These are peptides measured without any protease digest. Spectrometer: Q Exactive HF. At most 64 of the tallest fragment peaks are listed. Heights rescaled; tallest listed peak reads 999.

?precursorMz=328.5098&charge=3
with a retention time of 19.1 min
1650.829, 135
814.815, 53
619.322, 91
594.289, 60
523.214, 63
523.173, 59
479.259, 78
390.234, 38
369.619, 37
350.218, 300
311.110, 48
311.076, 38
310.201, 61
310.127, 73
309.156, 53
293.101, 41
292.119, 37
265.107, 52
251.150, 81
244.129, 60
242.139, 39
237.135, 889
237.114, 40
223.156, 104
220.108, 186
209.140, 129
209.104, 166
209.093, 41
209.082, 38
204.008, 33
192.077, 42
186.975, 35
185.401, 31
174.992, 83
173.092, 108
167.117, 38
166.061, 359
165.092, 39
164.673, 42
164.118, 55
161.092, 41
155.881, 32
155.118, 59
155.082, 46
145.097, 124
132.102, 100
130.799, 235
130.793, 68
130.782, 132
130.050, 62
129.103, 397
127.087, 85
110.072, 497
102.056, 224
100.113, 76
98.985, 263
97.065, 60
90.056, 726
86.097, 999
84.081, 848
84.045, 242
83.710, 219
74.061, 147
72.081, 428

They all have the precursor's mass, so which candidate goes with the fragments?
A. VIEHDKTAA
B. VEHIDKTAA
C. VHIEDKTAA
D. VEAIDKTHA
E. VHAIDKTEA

It is C, VHIEDKTAA. b and y ion matches: 5 for A, 5 for B, 7 for C, 1 for D and 2 for E.

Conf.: 99%
Marked peaks:
y1: 90.056
y2: 161.092
y4: 390.234
b2: 237.135
b3: 350.218
b4: 479.259
b5: 594.289
y3-H2O: 244.129
a2: 209.140
int. TA-CO: 145.097
int. TA-H2O: 155.082
int. TA: 173.092
int. HI-CO: 223.156
int. HI: 251.150
immonium V: 72.081
immonium T: 74.061
immonium E-H2O: 84.045
immonium K-NH3: 84.081
immonium L/I: 86.097
immonium E: 102.056
immonium H: 110.072